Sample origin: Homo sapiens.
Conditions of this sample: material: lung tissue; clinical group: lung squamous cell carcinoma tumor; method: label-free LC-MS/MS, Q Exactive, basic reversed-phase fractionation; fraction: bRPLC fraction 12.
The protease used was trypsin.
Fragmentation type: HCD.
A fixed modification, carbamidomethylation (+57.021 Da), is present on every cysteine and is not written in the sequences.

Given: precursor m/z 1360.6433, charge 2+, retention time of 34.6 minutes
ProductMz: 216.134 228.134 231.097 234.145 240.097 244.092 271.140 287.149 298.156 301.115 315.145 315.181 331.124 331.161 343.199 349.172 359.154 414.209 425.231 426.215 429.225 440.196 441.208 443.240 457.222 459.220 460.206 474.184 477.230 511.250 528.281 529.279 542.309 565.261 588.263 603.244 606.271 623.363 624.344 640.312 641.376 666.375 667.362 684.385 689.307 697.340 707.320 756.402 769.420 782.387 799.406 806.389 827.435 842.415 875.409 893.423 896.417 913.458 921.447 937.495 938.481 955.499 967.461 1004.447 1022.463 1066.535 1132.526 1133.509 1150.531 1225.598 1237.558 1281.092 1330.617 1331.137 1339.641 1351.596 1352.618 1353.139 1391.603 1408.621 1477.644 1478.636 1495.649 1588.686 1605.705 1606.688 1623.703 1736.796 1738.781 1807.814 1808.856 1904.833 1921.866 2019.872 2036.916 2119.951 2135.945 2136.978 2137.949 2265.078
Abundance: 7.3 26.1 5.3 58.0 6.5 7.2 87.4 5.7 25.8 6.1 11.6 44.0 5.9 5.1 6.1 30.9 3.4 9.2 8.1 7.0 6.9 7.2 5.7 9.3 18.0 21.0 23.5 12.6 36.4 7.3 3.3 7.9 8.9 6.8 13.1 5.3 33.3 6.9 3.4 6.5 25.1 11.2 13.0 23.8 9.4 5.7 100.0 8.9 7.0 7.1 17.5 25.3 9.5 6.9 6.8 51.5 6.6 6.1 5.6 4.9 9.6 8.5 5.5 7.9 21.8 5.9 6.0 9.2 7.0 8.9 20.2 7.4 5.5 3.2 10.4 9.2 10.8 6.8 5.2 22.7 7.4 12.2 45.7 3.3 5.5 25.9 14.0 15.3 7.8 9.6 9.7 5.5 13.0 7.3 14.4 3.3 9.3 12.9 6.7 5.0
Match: [Carbamyl]-VQWKVDNALQSGNSQESVTEQDSK - high, 99%
Modifications: carbamylation on the N-terminus
Bonds covered: 21 of 23
Residues whose order the peaks leave open: V1-Q2, S23-K24
Matched peaks: 216.134 y2-H2O; 231.097 int. TE; 234.145 y2; 244.092 int. QD; 271.140 b2; 287.149 int. QW-CO; 301.115 int. DNA; 315.145 int. QW; 315.181 int. WK; 331.124 int. QDS; 331.161 y3-H2O; 343.199 int. KVD; 349.172 y3; 359.154 int. TEQ; 429.225 a3; 440.196 b3-NH3; 443.240 int. QWK; 457.222 b3; 459.220 y4-H2O; 460.206 y4-NH3; 474.184 int. TEQD; 477.230 y4; 529.279 int. WKVD; 542.309 int. QWKV; 588.263 y5-H2O; 606.271 y5; 666.375 b5-H2O; 667.362 b5-NH3; 684.385 b5; 689.307 y6-H2O; 707.320 y6; 782.387 b6-NH3; 799.406 b6; 806.389 y7; 875.409 y8-H2O; 893.423 y8; 896.417 b7-NH3; 913.458 b7; 967.461 b8-NH3; 1004.447 y9-H2O; 1022.463 y9; 1132.526 y21^2; 1133.509 y10-NH3; 1150.531 y10; 1237.558 y11; 1281.092 y23-NH3^2; 1351.596 y12; 1391.603 y13-NH3; 1408.621 y13; 1477.644 y14-H2O; 1478.636 y14-NH3; 1495.649 y14; 1605.705 y15-H2O; 1606.688 y15-NH3; 1623.703 y15; 1736.796 y16; 1807.814 y17; 1904.833 y18-NH3; 1921.866 y18; 2019.872 y19-NH3; 2036.916 y19; 2135.945 y20